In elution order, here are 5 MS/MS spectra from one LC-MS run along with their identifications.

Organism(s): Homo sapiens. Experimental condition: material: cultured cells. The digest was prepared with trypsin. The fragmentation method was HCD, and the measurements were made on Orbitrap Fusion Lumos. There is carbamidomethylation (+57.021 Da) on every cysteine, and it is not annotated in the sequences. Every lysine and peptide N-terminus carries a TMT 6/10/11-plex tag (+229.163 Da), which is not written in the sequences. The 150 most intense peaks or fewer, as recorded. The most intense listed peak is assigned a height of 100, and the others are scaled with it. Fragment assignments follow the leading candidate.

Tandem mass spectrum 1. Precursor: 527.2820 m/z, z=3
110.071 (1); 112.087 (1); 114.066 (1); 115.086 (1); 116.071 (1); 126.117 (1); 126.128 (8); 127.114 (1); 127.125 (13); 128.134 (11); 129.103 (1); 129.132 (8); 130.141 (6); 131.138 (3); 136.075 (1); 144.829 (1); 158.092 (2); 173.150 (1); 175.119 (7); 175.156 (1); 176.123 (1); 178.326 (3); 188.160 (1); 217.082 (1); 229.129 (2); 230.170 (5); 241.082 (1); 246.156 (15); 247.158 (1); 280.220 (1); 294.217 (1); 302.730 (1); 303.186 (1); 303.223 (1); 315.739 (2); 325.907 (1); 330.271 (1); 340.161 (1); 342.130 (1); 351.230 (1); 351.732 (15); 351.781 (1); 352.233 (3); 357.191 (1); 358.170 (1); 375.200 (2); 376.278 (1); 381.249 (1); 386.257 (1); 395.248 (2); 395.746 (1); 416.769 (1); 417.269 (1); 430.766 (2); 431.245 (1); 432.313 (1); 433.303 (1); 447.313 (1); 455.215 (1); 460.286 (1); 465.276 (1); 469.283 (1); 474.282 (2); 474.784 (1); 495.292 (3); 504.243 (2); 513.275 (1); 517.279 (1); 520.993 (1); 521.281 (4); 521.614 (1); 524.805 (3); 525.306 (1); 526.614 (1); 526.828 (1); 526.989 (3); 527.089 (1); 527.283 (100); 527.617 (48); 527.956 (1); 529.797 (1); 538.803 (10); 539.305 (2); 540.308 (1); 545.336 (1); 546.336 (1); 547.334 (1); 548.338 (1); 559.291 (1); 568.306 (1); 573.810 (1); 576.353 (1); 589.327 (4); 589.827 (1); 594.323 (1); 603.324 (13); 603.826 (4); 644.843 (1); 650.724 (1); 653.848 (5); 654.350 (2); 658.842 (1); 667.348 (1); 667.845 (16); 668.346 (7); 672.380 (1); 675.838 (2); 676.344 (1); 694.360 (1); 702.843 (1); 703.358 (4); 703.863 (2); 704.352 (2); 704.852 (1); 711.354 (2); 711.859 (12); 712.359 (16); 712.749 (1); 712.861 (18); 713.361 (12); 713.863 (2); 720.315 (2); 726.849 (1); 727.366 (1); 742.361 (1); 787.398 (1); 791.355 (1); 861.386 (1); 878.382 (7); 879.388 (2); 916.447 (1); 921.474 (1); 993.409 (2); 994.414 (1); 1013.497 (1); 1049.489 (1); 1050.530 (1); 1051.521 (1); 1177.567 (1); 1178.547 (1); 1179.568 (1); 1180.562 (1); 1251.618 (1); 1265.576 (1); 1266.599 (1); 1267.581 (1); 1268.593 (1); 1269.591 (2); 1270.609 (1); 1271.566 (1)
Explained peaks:
| m/z | ion |
|---|---|
| 175.119 | y1 +R |
| 246.156 | y2 +A |
| 375.200 | y3 +E |
| 504.243 | y4 +E |
| 720.315 | y6 +SE |
| 791.355 | y7 +A |
| 878.382 | y8 +S |
| 993.409 | y9 +D |
| 294.217 | b1^2+ +K |
| 351.732 | b2^2+ +D |
| 395.248 | b3^2+ +S |
| 430.766 | b4^2+ +A |
| 474.282 | b5^2+ +S |
| 538.803 | b6^2+ +E |
| 603.324 | b7^2+ +E |
| 667.845 | b8^2+ +E |
| 703.358 | b9^2+ +A |
| 158.092 | y1-NH3 |
| 229.129 | y2-NH3 |
| 357.191 | y3-H2O |
| 358.170 | y3-NH3 |
| 465.276 | b5-H2O^2+ |
| 529.797 | b6-H2O^2+ |
| 594.323 | b7-H2O^2+ |
| 658.842 | b8-H2O^2+ |
| 694.360 | b9-H2O^2+ |
| 521.281 | parent-H2O^3+ |
| 527.283 | parent^3+ |
| 217.082 | int(SE) |
| 112.087 | imm R-NH3 |
| 230.170 | cleaved tag |
| 126.117 | reporter ion |
| 126.128 | reporter ion |
| 127.125 | reporter ion |
| 128.134 | reporter ion |
| 129.132 | reporter ion |
| 130.141 | reporter ion |
| 131.138 | reporter ion |
| 176.123 | y1 isotope |
| 247.158 | y2 isotope |
| 352.233 | b2^2+ isotope |
| 395.746 | b3^2+ isotope |
| 474.784 | b5^2+ isotope |
| 521.614 | parent-H2O^3+ isotope |
| 527.617 | parent^3+ isotope |
| 527.956 | parent^3+ 2nd isotope |
| 539.305 | b6^2+ isotope |
| 603.826 | b7^2+ isotope |
| 668.346 | b8^2+ isotope |
| 703.863 | b9^2+ isotope |
| 879.388 | y8 isotope |
| 994.414 | y9 isotope |
Best match: KDSASEEEAR
Estimated probability: 0.99
Other candidates: none close
Molecular formula: C59[13C]8H112N16[15N]2O25
Share of listed intensity explained: 70%

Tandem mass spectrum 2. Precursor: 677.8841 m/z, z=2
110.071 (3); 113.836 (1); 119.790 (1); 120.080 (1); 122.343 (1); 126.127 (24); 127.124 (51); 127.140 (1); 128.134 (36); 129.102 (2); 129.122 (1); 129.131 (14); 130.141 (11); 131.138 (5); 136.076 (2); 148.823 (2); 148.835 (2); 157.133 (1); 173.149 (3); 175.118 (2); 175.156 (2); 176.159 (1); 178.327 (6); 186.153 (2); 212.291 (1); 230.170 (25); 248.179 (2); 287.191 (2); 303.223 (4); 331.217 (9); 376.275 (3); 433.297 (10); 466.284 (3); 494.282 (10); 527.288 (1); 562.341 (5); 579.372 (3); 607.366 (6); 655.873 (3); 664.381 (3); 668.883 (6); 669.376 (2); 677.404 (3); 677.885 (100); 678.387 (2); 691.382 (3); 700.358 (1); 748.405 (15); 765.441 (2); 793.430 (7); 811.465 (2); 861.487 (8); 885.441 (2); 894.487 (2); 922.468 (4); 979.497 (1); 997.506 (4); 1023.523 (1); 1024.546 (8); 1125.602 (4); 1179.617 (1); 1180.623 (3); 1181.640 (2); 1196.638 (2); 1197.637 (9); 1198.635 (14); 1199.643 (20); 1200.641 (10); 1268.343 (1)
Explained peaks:
| m/z | ion |
|---|---|
| 376.275 | y1 +K |
| 433.297 | y2 +G |
| 562.341 | y3 +E |
| 691.382 | y4 +E |
| 748.405 | y5 +G |
| 861.487 | y6 +L |
| 1024.546 | y7 +Y |
| 331.217 | b1 +T |
| 494.282 | b2 +Y |
| 607.366 | b3 +L |
| 664.381 | b4 +G |
| 793.430 | b5 +E |
| 922.468 | b6 +E |
| 979.497 | b7 +G |
| 303.223 | a1 |
| 466.284 | a2 |
| 579.372 | a3 |
| 668.883 | parent-H2O^2+ |
| 669.376 | parent-NH3^2+ |
| 677.885 | parent^2+ |
| 136.076 | imm Y |
| 230.170 | cleaved tag |
| 126.127 | reporter ion |
| 127.124 | reporter ion |
| 128.134 | reporter ion |
| 129.131 | reporter ion |
| 130.141 | reporter ion |
| 131.138 | reporter ion |
| 678.387 | parent^2+ isotope |
Best match: TYLGEEGK
Estimated probability: 0.99
Other candidates: none close
Molecular formula: C55[13C]8H101N11[15N]2O19
Share of listed intensity explained: 76%

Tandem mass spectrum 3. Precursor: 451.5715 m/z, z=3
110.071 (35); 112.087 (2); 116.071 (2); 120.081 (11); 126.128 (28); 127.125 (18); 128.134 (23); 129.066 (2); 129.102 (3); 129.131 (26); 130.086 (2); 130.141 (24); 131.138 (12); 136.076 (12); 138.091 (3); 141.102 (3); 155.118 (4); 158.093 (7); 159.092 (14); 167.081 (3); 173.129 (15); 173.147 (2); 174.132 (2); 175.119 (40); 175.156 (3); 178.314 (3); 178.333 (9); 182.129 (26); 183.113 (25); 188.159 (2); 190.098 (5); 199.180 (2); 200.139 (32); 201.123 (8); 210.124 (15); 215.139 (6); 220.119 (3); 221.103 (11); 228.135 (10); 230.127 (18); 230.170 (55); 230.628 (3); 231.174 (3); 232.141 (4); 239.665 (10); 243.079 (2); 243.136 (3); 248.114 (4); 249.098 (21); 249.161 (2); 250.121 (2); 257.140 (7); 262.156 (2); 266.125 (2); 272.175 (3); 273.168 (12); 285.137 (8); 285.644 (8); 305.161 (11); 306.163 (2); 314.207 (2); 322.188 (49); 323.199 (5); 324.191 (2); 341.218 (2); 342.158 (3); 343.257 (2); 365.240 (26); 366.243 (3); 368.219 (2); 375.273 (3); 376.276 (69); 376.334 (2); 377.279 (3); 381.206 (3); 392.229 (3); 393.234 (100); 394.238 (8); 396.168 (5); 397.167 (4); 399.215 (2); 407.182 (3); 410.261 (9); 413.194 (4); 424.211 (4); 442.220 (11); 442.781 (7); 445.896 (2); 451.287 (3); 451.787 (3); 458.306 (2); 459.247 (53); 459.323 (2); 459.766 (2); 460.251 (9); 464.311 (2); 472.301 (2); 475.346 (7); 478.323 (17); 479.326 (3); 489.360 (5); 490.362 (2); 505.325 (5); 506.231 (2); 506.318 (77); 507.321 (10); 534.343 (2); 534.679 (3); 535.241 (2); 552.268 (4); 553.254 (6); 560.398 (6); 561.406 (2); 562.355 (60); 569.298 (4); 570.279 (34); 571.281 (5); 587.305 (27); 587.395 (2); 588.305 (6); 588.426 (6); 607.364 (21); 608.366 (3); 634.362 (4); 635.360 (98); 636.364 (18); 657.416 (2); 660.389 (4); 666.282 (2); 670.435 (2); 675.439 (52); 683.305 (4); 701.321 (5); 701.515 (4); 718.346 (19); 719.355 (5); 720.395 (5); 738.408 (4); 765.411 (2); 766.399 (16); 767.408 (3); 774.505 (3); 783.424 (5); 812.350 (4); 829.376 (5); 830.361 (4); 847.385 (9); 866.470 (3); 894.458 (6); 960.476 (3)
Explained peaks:
| m/z | ion |
|---|---|
| 175.119 | y1 +R |
| 322.188 | y2 +F |
| 459.247 | y3 +H |
| 230.127 | y3^2+ |
| 587.305 | y4 +Q |
| 718.346 | y5 +M |
| 847.385 | y6 +E |
| 960.476 | y7 +I |
| 393.234 | b1 +Y |
| 506.318 | b2 +I |
| 635.360 | b3 +E |
| 766.399 | b4 +M |
| 894.458 | b5 +Q |
| 158.093 | y1-NH3 |
| 305.161 | y2-NH3 |
| 442.220 | y3-NH3 |
| 569.298 | y4-H2O |
| 570.279 | y4-NH3 |
| 285.644 | y4-NH3^2+ |
| 701.321 | y5-NH3 |
| 829.376 | y6-H2O |
| 830.361 | y6-NH3 |
| 365.240 | a1 |
| 478.323 | a2 |
| 607.364 | a3 |
| 738.408 | a4 |
| 866.470 | a5 |
| 445.896 | parent-NH3^3+ |
| 215.139 | int(IE-CO) |
| 243.136 | int(IE) |
| 257.140 | int(HF-CO) |
| 266.125 | int(QH) |
| 285.137 | int(HF) |
| 397.167 | int(MQH) |
| 413.194 | int(QHF) |
| 110.071 | imm H |
| 112.087 | imm R-NH3 |
| 120.081 | imm F |
| 136.076 | imm Y |
| 230.170 | cleaved tag |
| 126.128 | reporter ion |
| 127.125 | reporter ion |
| 128.134 | reporter ion |
| 129.131 | reporter ion |
| 130.141 | reporter ion |
| 131.138 | reporter ion |
| 230.628 | y3^2+ isotope |
| 231.174 | cleaved tag isotope |
| 306.163 | y2-NH3 isotope |
| 366.243 | a1 isotope |
| 394.238 | b1 isotope |
| 460.251 | y3 isotope |
| 479.326 | a2 isotope |
| 507.321 | b2 isotope |
| 571.281 | y4-NH3 isotope |
| 588.305 | y4 isotope |
| 608.366 | a3 isotope |
| 636.364 | b3 isotope |
| 719.355 | y5 isotope |
| 767.408 | b4 isotope |
Best match: YIEMQHFR
Estimated probability: 0.99
Other candidates: none close
Molecular formula: C59[13C]4H94N15[15N]O15S
Share of listed intensity explained: 62%

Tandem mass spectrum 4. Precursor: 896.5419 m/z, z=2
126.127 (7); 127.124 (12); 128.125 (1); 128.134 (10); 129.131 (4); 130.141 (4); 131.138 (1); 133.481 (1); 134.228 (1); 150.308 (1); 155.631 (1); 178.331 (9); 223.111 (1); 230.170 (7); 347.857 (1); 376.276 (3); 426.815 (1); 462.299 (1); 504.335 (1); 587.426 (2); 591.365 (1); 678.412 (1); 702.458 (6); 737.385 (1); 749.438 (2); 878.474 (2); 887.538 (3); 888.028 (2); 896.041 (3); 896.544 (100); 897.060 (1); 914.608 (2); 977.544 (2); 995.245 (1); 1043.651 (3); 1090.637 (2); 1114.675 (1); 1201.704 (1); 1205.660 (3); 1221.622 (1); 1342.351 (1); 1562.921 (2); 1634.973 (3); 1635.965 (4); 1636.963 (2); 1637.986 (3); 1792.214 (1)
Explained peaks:
| m/z | ion |
|---|---|
| 376.276 | y1 +K |
| 504.335 | y2 +Q |
| 591.365 | y3 +S |
| 749.438 | y5 +AS |
| 878.474 | y6 +E |
| 977.544 | y7 +V |
| 1090.637 | y8 +I |
| 1205.660 | y9 +D |
| 587.426 | b1 +K |
| 702.458 | b2 +D |
| 914.608 | b4 +IV |
| 1043.651 | b5 +E |
| 1114.675 | b6 +A |
| 1201.704 | b7 +S |
| 887.538 | parent-H2O^2+ |
| 888.028 | parent-NH3^2+ |
| 896.544 | parent^2+ |
| 230.170 | cleaved tag |
| 126.127 | reporter ion |
| 127.124 | reporter ion |
| 128.125 | reporter ion |
| 128.134 | reporter ion |
| 129.131 | reporter ion |
| 130.141 | reporter ion |
| 131.138 | reporter ion |
Best match: KDIVEASSQK
Estimated probability: 0.99
Other candidates: none close
Molecular formula: C70[13C]12H141N16[15N]3O24
Share of listed intensity explained: 82%

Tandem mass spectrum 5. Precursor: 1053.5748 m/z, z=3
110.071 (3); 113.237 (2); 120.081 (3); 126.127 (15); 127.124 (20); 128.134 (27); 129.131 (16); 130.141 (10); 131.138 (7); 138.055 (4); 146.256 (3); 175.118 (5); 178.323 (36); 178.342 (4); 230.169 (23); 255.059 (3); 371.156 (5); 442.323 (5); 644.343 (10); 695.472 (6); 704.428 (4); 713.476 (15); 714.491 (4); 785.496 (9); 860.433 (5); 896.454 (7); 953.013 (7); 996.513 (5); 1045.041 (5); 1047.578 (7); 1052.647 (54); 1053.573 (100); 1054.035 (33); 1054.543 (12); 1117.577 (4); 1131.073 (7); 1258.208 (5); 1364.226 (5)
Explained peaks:
| m/z | ion |
|---|---|
| 175.118 | y1 +R |
| 785.496 | y7 |
| 1258.208 | y21^2+ |
| 644.343 | b4 |
| 860.433 | b6 +SE |
| 896.454 | b12^2+ |
| 953.013 | b13^2+ +L |
| 996.513 | b14^2+ +S |
| 1131.073 | b17^2+ +DPG |
| 1045.041 | b15-H2O^2+ |
| 1047.578 | parent-H2O^3+ |
| 1053.573 | parent^3+ |
| 120.081 | imm F |
| 230.169 | cleaved tag |
| 126.127 | reporter ion |
| 127.124 | reporter ion |
| 128.134 | reporter ion |
| 129.131 | reporter ion |
| 130.141 | reporter ion |
| 131.138 | reporter ion |
Best match: EGIDSECGPFIKLSDPGIPITVLSR
Estimated probability: 0.90
Other candidates: none close
Molecular formula: C135[13C]8H234N32[15N]2O43S
Share of listed intensity explained: 59%